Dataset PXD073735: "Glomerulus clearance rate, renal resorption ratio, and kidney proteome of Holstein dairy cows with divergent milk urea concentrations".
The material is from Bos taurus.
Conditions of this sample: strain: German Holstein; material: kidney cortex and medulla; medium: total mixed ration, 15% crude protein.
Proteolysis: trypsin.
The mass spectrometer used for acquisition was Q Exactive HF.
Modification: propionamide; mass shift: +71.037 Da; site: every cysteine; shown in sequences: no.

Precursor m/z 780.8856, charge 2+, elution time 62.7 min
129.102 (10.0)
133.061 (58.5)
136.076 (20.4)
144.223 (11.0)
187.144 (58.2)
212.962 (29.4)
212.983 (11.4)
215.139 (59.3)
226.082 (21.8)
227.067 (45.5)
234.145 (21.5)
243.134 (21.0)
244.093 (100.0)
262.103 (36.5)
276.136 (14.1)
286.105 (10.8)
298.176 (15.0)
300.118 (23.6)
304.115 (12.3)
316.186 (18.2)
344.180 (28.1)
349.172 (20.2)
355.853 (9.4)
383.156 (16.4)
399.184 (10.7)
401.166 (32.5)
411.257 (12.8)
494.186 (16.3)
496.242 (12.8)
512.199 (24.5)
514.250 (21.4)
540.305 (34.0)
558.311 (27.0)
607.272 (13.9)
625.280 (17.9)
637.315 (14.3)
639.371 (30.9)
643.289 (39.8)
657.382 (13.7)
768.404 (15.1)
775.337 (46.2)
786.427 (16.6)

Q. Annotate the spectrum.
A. {"133.061": "y1", "187.144": "a2", "215.139": "b2", "243.134": "int LE", "244.093": "y2-H2O", "262.103": "y2", "286.105": "int SDT-H2O", "298.176": "b3-H2O", "300.118": "int PSD", "304.115": "int SDT", "316.186": "b3", "344.180": "int TLE", "401.166": "int PSDT", "411.257": "b4-H2O", "514.250": "int PSDTI", "540.305": "b5-H2O", "558.311": "b5", "639.371": "b6-H2O", "643.289": "int PSDTIE", "657.382": "b6", "786.427": "b7"}

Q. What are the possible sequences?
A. TITLEVEPSDTIEN 99%

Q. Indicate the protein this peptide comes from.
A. Ubiquitin-ribosomal protein eL40 fusion protein (UBA52, P63048), residues 12 to 25; number of other genes with the same peptide: 4.